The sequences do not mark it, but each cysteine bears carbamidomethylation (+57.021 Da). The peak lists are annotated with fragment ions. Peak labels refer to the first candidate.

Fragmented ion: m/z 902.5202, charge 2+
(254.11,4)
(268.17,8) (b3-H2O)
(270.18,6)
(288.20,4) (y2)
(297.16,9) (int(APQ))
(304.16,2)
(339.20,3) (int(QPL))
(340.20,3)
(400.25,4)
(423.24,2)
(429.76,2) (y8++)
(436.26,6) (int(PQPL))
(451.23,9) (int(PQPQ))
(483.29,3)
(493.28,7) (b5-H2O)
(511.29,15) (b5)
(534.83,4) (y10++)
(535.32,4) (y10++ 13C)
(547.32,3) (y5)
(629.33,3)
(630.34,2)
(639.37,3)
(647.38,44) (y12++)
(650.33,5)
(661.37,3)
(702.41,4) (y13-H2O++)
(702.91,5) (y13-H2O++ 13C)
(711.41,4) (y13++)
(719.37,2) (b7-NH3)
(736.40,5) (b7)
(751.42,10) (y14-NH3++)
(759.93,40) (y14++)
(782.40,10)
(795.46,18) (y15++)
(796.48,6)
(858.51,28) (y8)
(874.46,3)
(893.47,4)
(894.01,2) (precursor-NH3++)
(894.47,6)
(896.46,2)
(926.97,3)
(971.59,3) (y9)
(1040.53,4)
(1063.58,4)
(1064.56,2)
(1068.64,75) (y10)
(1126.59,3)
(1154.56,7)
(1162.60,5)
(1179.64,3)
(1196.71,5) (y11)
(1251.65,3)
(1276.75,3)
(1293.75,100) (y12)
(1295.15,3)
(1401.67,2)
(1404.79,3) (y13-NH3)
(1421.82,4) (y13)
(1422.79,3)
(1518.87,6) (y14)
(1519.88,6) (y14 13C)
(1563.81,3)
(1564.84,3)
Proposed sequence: LTAPQPQPLPTLTSALR - secure, 99%
Calculated mass: 1803.0254 Da | Intensity explained: 78% | Bond coverage: 10 of 16 | Neutral mass: 1803.026 Da

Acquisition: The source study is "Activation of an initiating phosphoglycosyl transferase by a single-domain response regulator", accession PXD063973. Taxonomy: Myxococcus xanthus DK 1622. The study asks how the phosphorylated single-domain response regulator EpsW activates exopolysaccharide biosynthesis in Myxococcus xanthus. It compares whole-cell proteomes of an epsW deletion mutant and wild type, and uses MiniTurbo proximity labelling (mTurbo-EpsW versus an sfGFP-mTurbo control) in wild type, difE and difD difG mutant backgrounds to find EpsW interaction partners. Sample conditions: strain: DK1622 background; material: cells. The proteins had been digested by trypsin. Setup: Orbitrap Exploris 480, HCD.